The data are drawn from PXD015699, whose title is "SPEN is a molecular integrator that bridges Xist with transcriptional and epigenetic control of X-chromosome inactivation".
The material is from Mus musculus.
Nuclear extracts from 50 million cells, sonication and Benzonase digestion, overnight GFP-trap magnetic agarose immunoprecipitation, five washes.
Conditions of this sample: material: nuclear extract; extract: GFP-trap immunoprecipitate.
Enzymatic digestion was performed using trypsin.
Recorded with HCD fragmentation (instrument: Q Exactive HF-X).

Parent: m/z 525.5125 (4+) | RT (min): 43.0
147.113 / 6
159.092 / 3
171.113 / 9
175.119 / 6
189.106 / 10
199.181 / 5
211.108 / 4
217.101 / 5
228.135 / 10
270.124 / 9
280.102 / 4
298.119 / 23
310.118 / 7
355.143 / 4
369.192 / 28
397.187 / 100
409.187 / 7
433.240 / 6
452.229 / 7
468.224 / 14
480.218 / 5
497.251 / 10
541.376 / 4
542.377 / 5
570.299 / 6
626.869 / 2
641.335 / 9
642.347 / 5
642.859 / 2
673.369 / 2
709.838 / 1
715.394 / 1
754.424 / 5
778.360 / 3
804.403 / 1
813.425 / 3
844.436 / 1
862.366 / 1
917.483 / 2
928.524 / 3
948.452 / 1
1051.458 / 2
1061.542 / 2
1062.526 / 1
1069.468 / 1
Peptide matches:
* LCLTLHNNEGSYLAHTQGK 99%
Formula: C90H143N27O29S; Bonds covered: 11 of 18; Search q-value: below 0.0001; Protein's organism: Mus musculus; Neutral mass: 2098.021 Da; Residues whose order the peaks leave open: L1-C2, L3-L5, N7-E9, G10-S11, T16-Q17
Peak annotations:
147.11  y(1)
433.24  y(4)
570.30  y(5)
641.34  y(6)
754.42  y(7)
917.48  y(8)
1061.54  y(10)
709.84  y(13)++
778.36  y(14)++
217.10  b(2)
948.45  b(17)++
189.11  a(2)